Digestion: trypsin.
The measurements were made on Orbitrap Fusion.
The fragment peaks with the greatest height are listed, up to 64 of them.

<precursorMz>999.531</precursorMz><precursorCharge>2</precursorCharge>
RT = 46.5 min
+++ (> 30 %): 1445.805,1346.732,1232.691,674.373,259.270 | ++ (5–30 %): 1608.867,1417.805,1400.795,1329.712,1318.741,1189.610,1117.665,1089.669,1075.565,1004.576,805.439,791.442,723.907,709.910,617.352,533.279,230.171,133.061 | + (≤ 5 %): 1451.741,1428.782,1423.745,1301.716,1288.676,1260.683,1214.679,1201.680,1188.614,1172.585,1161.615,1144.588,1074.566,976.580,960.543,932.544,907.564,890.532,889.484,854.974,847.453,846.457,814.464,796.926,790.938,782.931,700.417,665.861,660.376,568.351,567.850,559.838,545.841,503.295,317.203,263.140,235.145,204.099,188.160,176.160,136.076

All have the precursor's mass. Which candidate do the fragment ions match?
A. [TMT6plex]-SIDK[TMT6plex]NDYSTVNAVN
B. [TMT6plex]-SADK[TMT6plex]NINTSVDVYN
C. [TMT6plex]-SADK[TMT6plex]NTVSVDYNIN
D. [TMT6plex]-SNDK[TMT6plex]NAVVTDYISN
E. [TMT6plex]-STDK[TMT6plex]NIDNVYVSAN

Which one? E, [TMT6plex]-STDK[TMT6plex]NIDNVYVSAN.

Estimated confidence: secure
Fragment ions:
  133.061 y1
  136.076 Imm-Y
  204.099 y2
  230.171 cleaved tag
  235.145 int(VY-28)
  263.140 int(VY)
  317.203 b1
  533.279 b3
  700.417 int(DK[TMT6plex]NI)
  890.532 b4
  976.580 a5
  1004.576 b5
  1089.669 a6
  1117.665 b6
  1214.679 b7-18
  1232.691 b7
  1318.741 a8
  1329.712 b8-17
  1346.732 b8
  1417.805 a9
  1428.782 b9-17
  1445.805 b9
  1608.867 b10